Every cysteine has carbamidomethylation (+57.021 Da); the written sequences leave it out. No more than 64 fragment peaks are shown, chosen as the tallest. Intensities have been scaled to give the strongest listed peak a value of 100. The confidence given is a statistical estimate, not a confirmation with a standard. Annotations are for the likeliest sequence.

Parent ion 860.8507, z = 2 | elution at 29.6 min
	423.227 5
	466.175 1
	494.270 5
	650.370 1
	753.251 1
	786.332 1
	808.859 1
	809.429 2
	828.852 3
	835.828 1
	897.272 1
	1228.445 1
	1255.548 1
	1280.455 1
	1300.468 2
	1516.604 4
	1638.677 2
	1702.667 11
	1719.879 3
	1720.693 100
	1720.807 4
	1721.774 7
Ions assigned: 1720.693 is precursor | 423.227 is y3 | 494.270 is y4 | 1516.604 is y14 | 828.852 is precursor-CH4SO^2 | 753.251 is b7 | 466.175 is b4 | 1280.455 is b13-H2O | 650.370 is y6 | 1255.548 is y12
Matches:
1. FGNM[+15.9949]GDDCGTGVAFTR (90%)
Modifications: oxidation on M4
Elemental formula: C70H105N21O26S2
Precursor mass error: -6.5 ppm
Matched intensity: 77%
Bond coverage: 6 of 15
Precursor neutral mass: 1719.687 Da
Residues whose order the peaks leave open: F1-G2, N3-M4, G5-D7, C8-T10, G11-V12, F14-R16

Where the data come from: Digest: trypsin.